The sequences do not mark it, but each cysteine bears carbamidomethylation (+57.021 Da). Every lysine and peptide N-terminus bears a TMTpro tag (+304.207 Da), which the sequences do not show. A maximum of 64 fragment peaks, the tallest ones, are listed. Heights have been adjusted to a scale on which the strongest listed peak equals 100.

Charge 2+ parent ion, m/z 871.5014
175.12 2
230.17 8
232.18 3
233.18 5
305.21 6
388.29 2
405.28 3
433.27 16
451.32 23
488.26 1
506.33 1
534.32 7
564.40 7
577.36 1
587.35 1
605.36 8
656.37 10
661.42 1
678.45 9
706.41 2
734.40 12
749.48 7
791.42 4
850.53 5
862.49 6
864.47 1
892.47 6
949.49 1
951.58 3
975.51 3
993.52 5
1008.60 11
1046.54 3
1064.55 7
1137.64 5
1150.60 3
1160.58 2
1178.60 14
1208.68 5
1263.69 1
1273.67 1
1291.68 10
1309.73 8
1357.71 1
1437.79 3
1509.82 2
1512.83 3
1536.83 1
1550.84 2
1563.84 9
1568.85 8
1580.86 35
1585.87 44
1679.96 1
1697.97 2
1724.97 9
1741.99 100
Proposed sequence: QTAEGTTANIK
P(correct): 0.99
Competing matches: none found
PTMs: only the fixed ones; Chemical formula: C62[13C]14H130N16[15N]4O25; Monoisotopic mass: 1740.9867 Da; Mass error: +0.9 ppm; Bonds covered: 10 of 10; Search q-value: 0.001; Protein match: Cytochrome b-c1 complex subunit 1, mitochondrial (LOC103055348, A0A9F2MWI5); Residues: 200-210; Measured neutral mass: 1740.988 Da; Residues whose order the peaks leave open: none
Peak annotations:
ion	m/z
y1	451.32
y2	564.40
y3	678.45
y4	749.48
y5	850.53
y6	951.58
y7	1008.60
y8	1137.64
y9	1208.68
y10	1309.73
b1	433.27
b2	534.32
b3	605.36
b4	734.40
b5	791.42
b6	892.47
b7	993.52
b8	1064.55
b9	1178.60
b10	1291.68
y3-NH3	661.42
b3-H2O	587.35
b7-H2O	975.51
b8-H2O	1046.54
b9-H2O	1160.58
b10-H2O	1273.67
a1	405.28
a2	506.33
a3	577.36
a4	706.41
a6	864.47
a9	1150.60
a10	1263.69
precursor-H2O²⁺	862.49
precursor	1741.99
intact tag	305.21

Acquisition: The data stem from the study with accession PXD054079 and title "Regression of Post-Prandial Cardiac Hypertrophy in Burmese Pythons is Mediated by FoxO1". Species sampled: Python bivittatus. Experimental condition: material: heart ventricle tissue; mixed: pooled feeding timepoints (TMT multiplex). Digestion was done with trypsin. The instrument used was Q Exactive HF-X. Fragment peaks have been charge-reduced to 1+ wherever their charge could be determined.